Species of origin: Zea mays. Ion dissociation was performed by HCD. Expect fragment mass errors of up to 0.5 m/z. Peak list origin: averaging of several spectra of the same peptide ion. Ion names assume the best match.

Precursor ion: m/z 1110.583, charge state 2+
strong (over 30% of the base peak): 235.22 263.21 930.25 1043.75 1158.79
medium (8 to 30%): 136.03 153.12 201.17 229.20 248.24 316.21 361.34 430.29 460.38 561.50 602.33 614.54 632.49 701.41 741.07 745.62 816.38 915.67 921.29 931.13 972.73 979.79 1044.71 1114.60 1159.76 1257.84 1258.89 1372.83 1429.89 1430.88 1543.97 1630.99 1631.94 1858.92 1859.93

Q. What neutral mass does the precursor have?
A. The expression (m/z − 1.00728) × 2 evaluates to 2219.151 Da.

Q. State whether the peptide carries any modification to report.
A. No, none.

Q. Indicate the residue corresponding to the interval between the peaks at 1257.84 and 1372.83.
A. The two peaks differ by 114.99; this matches aspartate (D), residue mass 115.03.

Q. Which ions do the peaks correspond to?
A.
235.22  a2
248.24  y2
263.21  b2
361.34  y3
460.38  y4
561.50  y5
614.54  y6-18
632.49  y6
745.62  y7
915.67  y9
921.29  y19-18^2
930.25  y19^2
972.73  y10
979.79  y20^2
1043.75  y11
1044.71  y11 isotope
1158.79  y12
1159.76  y12 isotope
1257.84  y13
1258.89  y13 isotope
1372.83  y14
1429.89  y15
1430.88  y15 isotope
1543.97  y16
1630.99  y17
1631.94  y17 isotope
1858.92  y19

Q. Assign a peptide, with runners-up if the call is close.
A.
* YVVPMSNGDVDAGGLLATVLTK (secure)

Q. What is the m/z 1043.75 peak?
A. The peak at m/z 1043.75 comes from y11, that is, the last 11 residues (AGGLLATVLTK), charge 1+.

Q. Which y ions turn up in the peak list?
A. y2, y3, y4, y5, y6, y7, y9, y10, y11, y12, y13, y14, y15, y16, y17, y19 and y20.

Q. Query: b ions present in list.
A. b2.